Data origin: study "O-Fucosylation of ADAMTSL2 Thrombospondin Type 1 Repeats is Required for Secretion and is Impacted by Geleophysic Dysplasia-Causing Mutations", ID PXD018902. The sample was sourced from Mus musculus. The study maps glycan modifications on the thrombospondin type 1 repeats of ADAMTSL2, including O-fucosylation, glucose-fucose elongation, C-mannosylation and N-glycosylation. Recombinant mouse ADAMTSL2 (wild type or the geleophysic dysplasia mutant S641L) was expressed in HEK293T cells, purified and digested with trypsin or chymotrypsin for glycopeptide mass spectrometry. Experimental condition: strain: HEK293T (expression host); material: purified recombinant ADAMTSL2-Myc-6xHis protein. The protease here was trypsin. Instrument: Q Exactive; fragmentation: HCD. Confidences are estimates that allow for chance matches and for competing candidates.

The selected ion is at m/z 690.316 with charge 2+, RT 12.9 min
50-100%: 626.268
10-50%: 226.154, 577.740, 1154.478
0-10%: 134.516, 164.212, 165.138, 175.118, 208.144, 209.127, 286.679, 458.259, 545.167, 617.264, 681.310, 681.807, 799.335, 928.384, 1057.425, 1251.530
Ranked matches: {"KPPEESTC(cam)FER": "99%"}
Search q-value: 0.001
From protein: ADAMTS-like protein 2 (Adamtsl2, Q7TSK7)
Location: 848-858
Measured neutral mass: 1378.617 Da
Residues the ladder does not order: S6-E10
Fragment matches:
175.12,y1
208.14,b2-H2O
209.13,b2-NH3
226.15,b2
577.74,y9++
617.26,y10-H2O++
626.27,y10++
681.31,prec-H2O++
681.81,prec-NH3++
799.34,y6
928.38,y7
1057.43,y8
1154.48,y9
1251.53,y10